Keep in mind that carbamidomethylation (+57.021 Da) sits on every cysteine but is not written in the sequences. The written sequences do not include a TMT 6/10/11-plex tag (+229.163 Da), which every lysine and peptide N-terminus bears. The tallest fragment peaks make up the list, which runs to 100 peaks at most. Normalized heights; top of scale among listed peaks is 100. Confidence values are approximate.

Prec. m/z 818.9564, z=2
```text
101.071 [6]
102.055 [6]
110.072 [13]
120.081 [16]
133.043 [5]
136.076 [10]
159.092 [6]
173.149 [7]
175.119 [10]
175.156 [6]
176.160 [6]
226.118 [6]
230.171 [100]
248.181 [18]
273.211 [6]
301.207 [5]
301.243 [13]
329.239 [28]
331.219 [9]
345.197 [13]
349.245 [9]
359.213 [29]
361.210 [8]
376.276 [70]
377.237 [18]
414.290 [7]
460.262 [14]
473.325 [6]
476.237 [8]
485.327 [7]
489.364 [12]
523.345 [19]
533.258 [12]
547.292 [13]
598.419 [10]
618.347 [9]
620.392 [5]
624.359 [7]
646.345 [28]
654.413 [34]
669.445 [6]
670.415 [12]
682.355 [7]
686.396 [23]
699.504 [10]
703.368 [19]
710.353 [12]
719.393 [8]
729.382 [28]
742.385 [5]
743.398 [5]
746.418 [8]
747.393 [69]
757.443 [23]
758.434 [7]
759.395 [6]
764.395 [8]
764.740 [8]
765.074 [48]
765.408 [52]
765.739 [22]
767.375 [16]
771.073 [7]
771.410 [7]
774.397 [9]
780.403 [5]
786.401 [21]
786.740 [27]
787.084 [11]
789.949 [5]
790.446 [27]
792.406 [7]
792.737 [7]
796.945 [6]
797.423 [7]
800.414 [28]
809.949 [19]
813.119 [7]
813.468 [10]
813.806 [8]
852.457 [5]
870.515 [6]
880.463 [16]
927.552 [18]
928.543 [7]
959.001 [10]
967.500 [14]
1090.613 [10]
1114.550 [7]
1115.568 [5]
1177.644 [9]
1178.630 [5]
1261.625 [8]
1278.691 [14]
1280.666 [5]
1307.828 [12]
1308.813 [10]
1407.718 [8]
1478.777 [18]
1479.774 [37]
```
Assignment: ETSYGLSFFK (confident, 99%)
Mods: only the fixed ones
Molecular formula: C72[13C]8H119N13[15N]2O21
Calculated monoisotopic mass: 1635.8914 Da
Mass error: +4.2 ppm
Source protein: Sorting and assembly machinery component 50 homolog (Samm50, Q6AXV4)
Location: 169-178
Marked peaks:
mz,ion
376.276,y1
523.345,y2
670.415,y3
757.443,y4
870.515,y5
927.552,y6
1090.613,y7
1177.644,y8
1278.691,y9
359.213,b1
460.262,b2
547.292,b3
710.353,b4
767.375,b5
880.463,b6
967.500,b7
1114.550,b8
1261.625,b9
331.219,a1
809.949,parent-H2O++
102.055,imm(E)
120.081,imm(F)
136.076,imm(Y)
230.171,cleaved tag

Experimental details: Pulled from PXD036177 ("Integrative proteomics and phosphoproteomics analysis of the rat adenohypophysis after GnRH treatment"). The sample was taken from Rattus norvegicus. Sample details: material: adenohypophysis; multiplexed conditions: negative control and GnRH (gonadorelin) treated. The digesting enzyme was trypsin. Measured on Q Exactive HF (HCD).